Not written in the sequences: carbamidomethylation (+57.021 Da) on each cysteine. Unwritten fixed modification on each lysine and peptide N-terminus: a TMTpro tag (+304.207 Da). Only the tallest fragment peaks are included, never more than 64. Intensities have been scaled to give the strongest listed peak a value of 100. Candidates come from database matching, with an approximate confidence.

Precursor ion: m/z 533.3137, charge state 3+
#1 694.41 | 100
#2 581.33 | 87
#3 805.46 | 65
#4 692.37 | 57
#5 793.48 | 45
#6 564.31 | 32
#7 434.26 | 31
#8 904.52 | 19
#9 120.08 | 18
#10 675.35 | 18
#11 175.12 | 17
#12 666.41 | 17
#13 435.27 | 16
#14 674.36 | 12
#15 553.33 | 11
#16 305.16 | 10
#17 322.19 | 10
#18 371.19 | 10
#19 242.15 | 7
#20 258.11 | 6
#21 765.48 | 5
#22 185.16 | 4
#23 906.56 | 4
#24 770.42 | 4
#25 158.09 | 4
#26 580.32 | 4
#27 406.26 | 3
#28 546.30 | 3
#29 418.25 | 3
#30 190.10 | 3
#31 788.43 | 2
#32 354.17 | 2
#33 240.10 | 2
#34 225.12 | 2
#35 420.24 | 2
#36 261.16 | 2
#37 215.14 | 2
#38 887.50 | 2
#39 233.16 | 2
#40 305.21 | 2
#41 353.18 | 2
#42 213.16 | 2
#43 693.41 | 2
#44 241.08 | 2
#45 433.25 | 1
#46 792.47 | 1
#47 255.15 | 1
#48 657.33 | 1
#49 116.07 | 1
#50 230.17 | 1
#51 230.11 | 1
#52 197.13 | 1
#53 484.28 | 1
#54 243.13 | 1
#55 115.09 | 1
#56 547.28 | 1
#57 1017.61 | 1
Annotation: 175.12: y1 +R | 322.19: y2 +F | 435.27: y3 +I | 564.31: y4 +E | 692.37: y5 +Q | 805.46: y6 +L | 904.52: y7 +V | 1017.61: y8 +L | 434.26: b1 +E | 581.33: b2 +F | 694.41: b3 +L | 793.48: b4 +V | 906.56: b5 +L | 158.09: y1-NH3 | 305.16: y2-NH3 | 418.25: y3-NH3 | 546.30: y4-H2O | 547.28: y4-NH3 | 674.36: y5-H2O | 675.35: y5-NH3 | 788.43: y6-NH3 | 887.50: y7-NH3 | 406.26: a1 | 553.33: a2 | 666.41: a3 | 765.48: a4 | 185.16: internal LV-CO | 213.16: internal LV | 215.14: internal EI-CO | 225.12: internal EI-H2O | 230.11: internal QE-CO | 240.10: internal QE-H2O | 242.15: internal LQ | 243.13: internal EI | 258.11: internal QE | 353.18: internal LQE-H2O | 371.19: internal LQE | 484.28: internal LQEI | 120.08: imm. F | 305.21: intact tag
Sequence: EFLVLQEIFR
Posterior probability: 0.99
Mods: only the fixed ones
Chemical formula: C70[13C]7H121N15[15N]2O19
Share of listed intensity explained: 95%
From protein: Calcium uptake protein 3, mitochondrial (Micu3, A0A8I6A2H6)
Position in protein: 249-258
Protein's organism: Rattus norvegicus
Observed mass: 1596.919 Da

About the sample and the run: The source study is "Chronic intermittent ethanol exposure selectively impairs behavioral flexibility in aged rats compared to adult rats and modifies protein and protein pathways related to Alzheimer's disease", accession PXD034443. Organism(s): Rattus norvegicus. Recorded for this sample: material: hippocampus; time: aged (70 weeks old at start); tmt mix: ethanol gavage and water gavage rats; fraction: 13. Proteins were digested with trypsin. The instrument used was Q Exactive HF.